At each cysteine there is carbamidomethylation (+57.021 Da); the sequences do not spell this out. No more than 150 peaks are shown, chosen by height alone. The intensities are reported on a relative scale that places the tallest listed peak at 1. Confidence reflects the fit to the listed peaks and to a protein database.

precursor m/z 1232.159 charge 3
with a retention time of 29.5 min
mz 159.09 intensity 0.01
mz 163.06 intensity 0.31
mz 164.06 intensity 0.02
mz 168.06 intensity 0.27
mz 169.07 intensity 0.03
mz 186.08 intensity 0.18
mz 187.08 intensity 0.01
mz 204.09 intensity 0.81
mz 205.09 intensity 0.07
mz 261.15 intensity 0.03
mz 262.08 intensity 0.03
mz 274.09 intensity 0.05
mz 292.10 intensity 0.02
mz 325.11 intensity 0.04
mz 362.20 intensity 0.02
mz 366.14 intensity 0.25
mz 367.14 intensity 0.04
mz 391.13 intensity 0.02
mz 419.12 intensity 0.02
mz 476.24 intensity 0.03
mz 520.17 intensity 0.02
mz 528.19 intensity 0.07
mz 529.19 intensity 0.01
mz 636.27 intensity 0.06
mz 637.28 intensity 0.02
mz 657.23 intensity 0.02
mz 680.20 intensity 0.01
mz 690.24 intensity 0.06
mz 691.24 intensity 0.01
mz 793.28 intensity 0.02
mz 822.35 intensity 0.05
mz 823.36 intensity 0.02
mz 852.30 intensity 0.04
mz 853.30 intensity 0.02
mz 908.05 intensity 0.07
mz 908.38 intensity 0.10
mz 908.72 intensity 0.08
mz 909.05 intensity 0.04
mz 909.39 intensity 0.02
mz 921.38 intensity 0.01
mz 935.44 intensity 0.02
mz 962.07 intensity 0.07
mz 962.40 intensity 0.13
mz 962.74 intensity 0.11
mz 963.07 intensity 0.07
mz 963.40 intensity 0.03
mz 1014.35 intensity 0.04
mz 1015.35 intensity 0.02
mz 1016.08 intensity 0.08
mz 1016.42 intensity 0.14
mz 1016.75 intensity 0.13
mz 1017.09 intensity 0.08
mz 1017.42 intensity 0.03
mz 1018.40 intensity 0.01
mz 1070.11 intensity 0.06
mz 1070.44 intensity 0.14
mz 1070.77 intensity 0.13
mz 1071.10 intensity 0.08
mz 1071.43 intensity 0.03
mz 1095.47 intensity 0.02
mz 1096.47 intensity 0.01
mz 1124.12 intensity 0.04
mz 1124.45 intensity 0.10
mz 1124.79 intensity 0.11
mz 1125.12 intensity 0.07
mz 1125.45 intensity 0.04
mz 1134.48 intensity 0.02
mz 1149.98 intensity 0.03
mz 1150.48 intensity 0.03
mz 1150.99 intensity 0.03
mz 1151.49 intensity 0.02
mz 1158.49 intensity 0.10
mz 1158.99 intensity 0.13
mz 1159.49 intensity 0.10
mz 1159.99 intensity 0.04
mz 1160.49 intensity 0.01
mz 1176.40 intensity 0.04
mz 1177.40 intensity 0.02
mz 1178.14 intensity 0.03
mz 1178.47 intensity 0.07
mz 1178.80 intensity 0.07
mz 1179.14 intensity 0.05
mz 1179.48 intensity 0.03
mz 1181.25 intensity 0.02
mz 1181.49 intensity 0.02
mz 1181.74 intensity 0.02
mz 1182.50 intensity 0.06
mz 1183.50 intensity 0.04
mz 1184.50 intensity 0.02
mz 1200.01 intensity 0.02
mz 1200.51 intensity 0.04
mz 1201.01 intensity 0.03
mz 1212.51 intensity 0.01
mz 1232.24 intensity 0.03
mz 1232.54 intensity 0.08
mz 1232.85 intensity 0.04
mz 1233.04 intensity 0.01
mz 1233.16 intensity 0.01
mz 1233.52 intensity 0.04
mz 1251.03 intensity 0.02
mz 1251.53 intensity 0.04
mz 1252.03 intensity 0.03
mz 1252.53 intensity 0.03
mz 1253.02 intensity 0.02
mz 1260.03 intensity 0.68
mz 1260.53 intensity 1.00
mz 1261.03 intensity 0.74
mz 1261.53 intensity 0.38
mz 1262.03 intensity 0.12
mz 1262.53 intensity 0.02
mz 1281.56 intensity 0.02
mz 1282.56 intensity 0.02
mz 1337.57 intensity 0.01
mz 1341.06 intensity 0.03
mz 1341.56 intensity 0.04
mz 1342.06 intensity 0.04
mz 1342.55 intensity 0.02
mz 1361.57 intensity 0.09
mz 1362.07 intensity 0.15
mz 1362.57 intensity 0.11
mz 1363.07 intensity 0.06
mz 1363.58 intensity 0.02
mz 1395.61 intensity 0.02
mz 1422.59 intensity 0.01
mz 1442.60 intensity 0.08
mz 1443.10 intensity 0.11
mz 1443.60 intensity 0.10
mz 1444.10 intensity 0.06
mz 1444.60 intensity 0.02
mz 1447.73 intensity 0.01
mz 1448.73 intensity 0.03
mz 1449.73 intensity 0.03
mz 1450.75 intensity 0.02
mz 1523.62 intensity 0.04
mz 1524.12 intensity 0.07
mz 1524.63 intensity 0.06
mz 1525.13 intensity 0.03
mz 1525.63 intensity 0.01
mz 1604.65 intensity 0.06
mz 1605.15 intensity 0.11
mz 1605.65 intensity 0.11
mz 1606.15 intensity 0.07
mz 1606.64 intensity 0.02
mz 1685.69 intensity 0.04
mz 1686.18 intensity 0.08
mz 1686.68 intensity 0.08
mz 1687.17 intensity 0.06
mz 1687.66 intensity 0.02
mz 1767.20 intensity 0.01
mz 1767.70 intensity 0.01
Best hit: TCEECLKNVSCLWCNTNK, glycosylated (about 1378 Da of glycan, composition uncertain)
Est. probability: 0.90
Precursor neutral mass: 3693.455 Da
Fragment assignments: Y1++ 13C = 1260.53 | HexNAc = 204.09 | Y1++ 13C2 = 1261.03 | Y1++ = 1260.03 | Y1++ 13C3 = 1261.53 | HexNAc-2H2O = 168.06 | HexHexNAc = 366.14 | HexNAc-H2O = 186.08 | Y2++ 13C = 1362.07 | Y5+++ 13C = 1070.44 | Y4+++ 13C = 1016.42 | Y3+++ 13C = 962.40 | Y0++ 13C = 1158.99 | Y4+++ 13C2 = 1016.75 | Y5+++ 13C2 = 1070.77 | Y3+++ 13C2 = 962.74 | Y2++ 13C2 = 1362.57 | Y3++ 13C = 1443.10 | Y5++ 13C2 = 1605.65 | Y5++ 13C = 1605.15 | Y0++ = 1158.49 | Y2+++ 13C = 908.38 | Y0++ 13C2 = 1159.49 | Y3++ 13C2 = 1443.60 | Y2++ = 1361.57 | Y5+++ 13C3 = 1071.10 | Y2+++ 13C2 = 908.72 | Y4+++ = 1016.08 | Y3++ = 1442.60 | Y4+++ 13C3 = 1017.09 | HexNAc 13C = 205.09 | Y3+++ = 962.07 | Y4++ 13C = 1524.12 | Hex2HexNAc = 528.19 | Y5++ 13C3 = 1606.15 | Y3+++ 13C3 = 963.07 | Y2+++ = 908.05 | Y5+++ = 1070.11 | y5 = 636.27 | y9 = 1182.50 | Y4++ 13C2 = 1524.63 | Y2++ 13C3 = 1363.07 | Y3++ 13C3 = 1444.10 | Y5++ = 1604.65 | y6 = 822.35 | Y0++ 13C3 = 1159.99 | HexHexNAc 13C = 367.14 | Y2+++ 13C3 = 909.05 | y9 13C = 1183.50 | Y4++ = 1523.62 | b2 = 262.08 | y4 = 476.24 | Y4++ 13C3 = 1525.13 | y2 = 261.15 | HexNAc-2H2O 13C = 169.07 | y10 = 1281.56 | b4 = 520.17 | y8 = 1095.47 | y3 = 362.20 | b3 = 391.13 | int(CEE) = 419.12 | y5 13C = 637.28 | y7 = 935.44 | b6 = 793.28 | y10 13C = 1282.56 | y6 13C = 823.36 | y9 13C2 = 1184.50 | b9 = 1134.48 | y11 = 1395.61 | imm(W) = 159.09 | Hex2HexNAc 13C = 529.19 | b5 = 680.20 | b7 = 921.38 | b8-NH3 = 1018.40 | y8 13C = 1096.47 | HexNAc-H2O 13C = 187.08

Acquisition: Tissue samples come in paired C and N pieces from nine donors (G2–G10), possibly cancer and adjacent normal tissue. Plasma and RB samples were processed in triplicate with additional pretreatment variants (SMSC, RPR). Digestion: trypsin. Peptides were fragmented with HCD.